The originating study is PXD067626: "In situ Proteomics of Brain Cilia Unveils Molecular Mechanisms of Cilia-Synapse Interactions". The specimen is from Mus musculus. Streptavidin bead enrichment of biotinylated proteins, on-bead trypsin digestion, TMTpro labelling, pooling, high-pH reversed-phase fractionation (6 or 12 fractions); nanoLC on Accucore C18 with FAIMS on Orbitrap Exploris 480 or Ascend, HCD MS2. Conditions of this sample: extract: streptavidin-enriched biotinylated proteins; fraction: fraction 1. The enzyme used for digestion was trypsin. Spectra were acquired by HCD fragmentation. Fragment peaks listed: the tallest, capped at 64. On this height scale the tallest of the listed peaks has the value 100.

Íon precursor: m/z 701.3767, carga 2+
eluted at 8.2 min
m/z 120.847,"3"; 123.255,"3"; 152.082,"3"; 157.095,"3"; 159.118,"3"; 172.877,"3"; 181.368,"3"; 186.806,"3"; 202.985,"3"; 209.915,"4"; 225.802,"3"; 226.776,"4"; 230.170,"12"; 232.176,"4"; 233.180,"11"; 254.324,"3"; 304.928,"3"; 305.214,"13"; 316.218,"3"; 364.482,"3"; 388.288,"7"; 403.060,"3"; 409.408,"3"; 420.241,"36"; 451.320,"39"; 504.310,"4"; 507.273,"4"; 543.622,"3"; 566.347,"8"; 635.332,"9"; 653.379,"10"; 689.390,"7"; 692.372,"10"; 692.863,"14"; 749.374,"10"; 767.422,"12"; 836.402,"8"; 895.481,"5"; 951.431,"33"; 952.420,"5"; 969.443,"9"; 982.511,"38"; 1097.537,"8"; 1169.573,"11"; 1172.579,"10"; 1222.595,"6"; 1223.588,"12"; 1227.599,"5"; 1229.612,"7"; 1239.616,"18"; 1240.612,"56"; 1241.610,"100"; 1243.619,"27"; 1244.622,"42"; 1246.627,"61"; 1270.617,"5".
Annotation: y1 = 451.320, y2 = 566.347, y3 = 653.379, y4 = 767.422, y5 = 895.481, y6 = 982.511, b1 = 420.241, b2 = 507.273, b3 = 635.332, b4 = 749.374, b5 = 836.402, b6 = 951.431, p-H2O²⁺ = 692.372, p-NH3²⁺ = 692.863, cleaved tag = 305.214
Sequence: (+304.21)-DSQNSDK(+304.21) [very strong]
Modifications: a TMTpro tag on the N-terminus and a TMTpro tag on K7
Molecular formula: C45[13C]14H98N12[15N]4O22
Calculated mass: 1400.7393 Da
From protein: Vacuolar protein sorting-associated protein 11 homolog (Vps11, Q91W86)
Position in protein: 302-308
Precursor neutral mass: 1400.739 Da
Residues whose order the peaks leave open: none